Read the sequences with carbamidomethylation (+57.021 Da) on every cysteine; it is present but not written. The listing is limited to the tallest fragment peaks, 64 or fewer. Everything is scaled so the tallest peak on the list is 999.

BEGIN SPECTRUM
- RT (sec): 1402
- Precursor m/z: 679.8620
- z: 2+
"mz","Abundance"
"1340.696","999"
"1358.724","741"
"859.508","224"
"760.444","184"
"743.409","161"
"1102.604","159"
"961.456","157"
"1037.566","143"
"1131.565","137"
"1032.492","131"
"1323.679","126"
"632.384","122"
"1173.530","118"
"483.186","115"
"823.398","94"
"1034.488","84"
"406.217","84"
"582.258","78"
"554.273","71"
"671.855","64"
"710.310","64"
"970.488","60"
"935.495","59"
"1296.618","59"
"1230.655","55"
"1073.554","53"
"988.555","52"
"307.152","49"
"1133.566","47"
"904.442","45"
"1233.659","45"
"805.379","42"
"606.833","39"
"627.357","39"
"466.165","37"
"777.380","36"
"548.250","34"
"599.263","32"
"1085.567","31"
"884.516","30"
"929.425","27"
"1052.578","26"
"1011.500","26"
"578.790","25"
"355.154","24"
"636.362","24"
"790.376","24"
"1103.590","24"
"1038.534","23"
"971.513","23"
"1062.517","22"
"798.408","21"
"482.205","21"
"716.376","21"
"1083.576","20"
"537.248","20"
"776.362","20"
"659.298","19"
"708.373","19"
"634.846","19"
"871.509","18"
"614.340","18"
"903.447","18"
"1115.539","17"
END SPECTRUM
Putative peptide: QQNEVQLLVCK, 0.99
Modified residues: only the fixed ones | Calculated mass: 1357.7024 Da | Cleavages seen: 8 of 10 | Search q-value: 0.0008 | Measured neutral mass: 1357.709 Da | Stretches of unproven order: C10-K11
Peak assignments: 406.217 [y3], 482.205 [b4-18], 483.186 [b4-17], 582.258 [b5-17], 606.833 [y10-18(2+)], 632.384 [y5], 710.310 [b6-17], 743.409 [y6-17], 760.444 [y6], 823.398 [b7-17], 859.508 [y7], 935.495 [b8-18], 988.555 [y8], 1052.578 [b9], 1085.567 [y9-17], 1102.604 [y9], 1230.655 [y10], 1358.724 [precursor]
Another precursor seems to contribute: LLVAGQQVMAGDR, charge 2, m/z 679.37; its peaks: 904.442 [y8], 961.456 [y9], 1032.492 [y10], 1131.565 [y11]

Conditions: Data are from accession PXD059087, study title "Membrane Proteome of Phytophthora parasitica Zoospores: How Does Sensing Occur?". Taxonomy: Phytophthora nicotianae. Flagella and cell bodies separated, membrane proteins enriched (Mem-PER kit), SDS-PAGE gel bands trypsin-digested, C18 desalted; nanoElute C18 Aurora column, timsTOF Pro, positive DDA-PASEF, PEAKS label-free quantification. Sample details: material: zoospore flagella membrane fraction; time: zoospore stage; medium: V8 liquid medium, then 2% water agar for 7 days, zoospores released in water; extract: membrane-enriched (Mem-PER), SDS-PAGE gel band in-gel tryptic digest. The proteins underwent trypsin digestion. Instrument = timsTOF Pro.